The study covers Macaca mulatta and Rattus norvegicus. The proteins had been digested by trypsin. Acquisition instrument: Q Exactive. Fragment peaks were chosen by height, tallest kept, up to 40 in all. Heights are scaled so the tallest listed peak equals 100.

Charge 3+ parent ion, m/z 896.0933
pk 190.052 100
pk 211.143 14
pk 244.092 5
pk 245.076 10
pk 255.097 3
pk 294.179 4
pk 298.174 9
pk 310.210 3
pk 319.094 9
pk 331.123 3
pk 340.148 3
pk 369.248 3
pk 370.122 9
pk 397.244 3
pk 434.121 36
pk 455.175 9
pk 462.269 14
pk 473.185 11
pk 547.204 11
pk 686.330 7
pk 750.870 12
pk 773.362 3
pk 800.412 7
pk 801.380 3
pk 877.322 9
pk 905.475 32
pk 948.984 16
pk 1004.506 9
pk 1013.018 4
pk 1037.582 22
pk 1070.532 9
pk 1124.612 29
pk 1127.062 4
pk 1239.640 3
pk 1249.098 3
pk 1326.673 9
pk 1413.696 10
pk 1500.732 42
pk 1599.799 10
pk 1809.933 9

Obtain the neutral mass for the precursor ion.
2685.258 Da, i.e. (m/z − 1.00728) × 3.

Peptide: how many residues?
Length: 24 residues.

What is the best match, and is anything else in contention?
1) [Acetyl]-M[Oxidation]EDLDQSPLVSSSDSPPRPQPAFK: 0.99

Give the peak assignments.
- 294.179: y2+
- 462.269: y4+
- 1037.582: y9+
- 1124.612: y10+
- 1239.640: y11+
- 1326.673: y12+
- 1413.696: y13+
- 1500.732: y14+
- 750.870: y14++
- 1599.799: y15+
- 800.412: y15++
- 1809.933: y17+
- 905.475: y17++
- 948.984: y18++
- 1013.018: y19++
- 1070.532: y20++
- 1127.062: y21++
- 1249.098: y23++
- 190.052: b1+
- 319.094: b2+
- 434.121: b3+
- 547.204: b4+
- 877.322: b7+
- 1004.506: y19-NH3++
- 255.097: b2-CH4SO+
- 370.122: b3-CH4SO+
- 211.143: internal PL
- 244.092: internal DQ
- 245.076: internal ED
- 298.174: internal SPL
- 310.210: internal PLV
- 331.123: internal DQS
- 397.244: internal SPLV
- 473.185: internal EDLD

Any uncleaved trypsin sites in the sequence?
The peptide contains none.

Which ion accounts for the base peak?
m/z 190.052 is assigned as b1+, that is, the first residue (M), charge 1+.

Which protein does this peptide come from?
Reticulon (RTN4, F6UZQ6, Macaca mulatta), residues 1 to 24.